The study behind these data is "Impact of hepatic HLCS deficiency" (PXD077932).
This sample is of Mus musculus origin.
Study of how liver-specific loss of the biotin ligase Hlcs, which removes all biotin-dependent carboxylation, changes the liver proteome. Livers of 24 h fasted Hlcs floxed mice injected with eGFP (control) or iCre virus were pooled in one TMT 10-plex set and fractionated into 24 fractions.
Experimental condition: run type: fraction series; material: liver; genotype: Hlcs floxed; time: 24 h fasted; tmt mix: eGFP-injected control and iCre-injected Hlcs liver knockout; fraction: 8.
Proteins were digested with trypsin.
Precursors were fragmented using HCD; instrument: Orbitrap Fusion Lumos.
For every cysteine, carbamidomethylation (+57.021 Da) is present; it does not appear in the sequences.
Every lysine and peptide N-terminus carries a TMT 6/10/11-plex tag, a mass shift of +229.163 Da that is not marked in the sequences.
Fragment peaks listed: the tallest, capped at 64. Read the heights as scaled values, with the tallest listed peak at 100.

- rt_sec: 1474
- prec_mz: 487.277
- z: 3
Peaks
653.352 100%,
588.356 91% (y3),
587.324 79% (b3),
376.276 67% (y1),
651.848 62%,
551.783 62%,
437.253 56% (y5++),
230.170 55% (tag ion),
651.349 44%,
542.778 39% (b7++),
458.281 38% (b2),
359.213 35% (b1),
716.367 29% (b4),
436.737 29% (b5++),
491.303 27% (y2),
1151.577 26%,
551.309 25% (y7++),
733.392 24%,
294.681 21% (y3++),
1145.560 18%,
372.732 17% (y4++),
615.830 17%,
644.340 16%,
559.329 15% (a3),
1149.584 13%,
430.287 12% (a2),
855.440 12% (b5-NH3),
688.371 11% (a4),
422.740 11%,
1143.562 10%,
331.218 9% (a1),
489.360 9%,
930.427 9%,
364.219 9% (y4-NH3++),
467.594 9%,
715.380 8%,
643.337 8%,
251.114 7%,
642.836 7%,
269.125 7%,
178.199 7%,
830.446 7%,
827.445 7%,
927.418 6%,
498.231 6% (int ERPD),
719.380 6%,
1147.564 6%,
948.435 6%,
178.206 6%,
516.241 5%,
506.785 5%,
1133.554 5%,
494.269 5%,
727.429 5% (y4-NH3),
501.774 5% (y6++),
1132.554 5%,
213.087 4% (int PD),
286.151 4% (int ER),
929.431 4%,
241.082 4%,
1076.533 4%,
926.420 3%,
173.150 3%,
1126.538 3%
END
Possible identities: {"EVEERPDK": "confident, 99%"}
PTMs: only the fixed ones
Chemical formula: C57[13C]8H108N14[15N]2O21
Monoisotopic mass: 1458.8084 Da
Matched intensity: 55%
Bonds covered: 7 of 7
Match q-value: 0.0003
Protein match: Leucine-rich repeat flightless-interacting protein 1 (Lrrfip1, Q3UZ39)
Species: Mus musculus
Residues whose order the peaks leave open: none